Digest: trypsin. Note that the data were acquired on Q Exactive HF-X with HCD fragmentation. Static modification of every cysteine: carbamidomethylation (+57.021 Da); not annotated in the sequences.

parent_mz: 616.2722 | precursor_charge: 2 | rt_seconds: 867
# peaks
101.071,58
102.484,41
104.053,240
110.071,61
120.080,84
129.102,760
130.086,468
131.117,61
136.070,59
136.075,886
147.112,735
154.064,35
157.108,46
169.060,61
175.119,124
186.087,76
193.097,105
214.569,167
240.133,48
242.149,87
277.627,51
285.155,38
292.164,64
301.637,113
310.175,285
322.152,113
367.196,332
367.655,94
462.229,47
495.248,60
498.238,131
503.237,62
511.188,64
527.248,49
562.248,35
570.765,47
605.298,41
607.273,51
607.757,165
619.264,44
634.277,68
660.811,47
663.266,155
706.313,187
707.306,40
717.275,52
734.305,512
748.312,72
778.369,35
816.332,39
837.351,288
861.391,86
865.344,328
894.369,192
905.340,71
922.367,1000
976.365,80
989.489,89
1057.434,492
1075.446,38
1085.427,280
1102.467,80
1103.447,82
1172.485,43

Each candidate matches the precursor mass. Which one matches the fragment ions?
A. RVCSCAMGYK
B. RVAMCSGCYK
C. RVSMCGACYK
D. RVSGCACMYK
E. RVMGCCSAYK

Option A. Counting the matched b and y ions gives 13 for A, 7 for B, 7 for C, 6 for D and 6 for E.

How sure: 0.99
Annotation: Imm-M 104.053, y1-18 129.102, y1-17 130.086, Imm-Y 136.075, y1 147.112, y2-18 292.164, y2 310.175, y3 367.196, b6(2+) 367.655, y4 498.238, b4 503.237, precursor-17(2+) 607.757, b5 663.266, a6 706.313, b6-17 717.275, b6 734.305, y7 816.332, a7 837.351, b7 865.344, a8 894.369, b8-17 905.340, b8 922.367, y8 976.365, a9 1057.434, b9 1085.427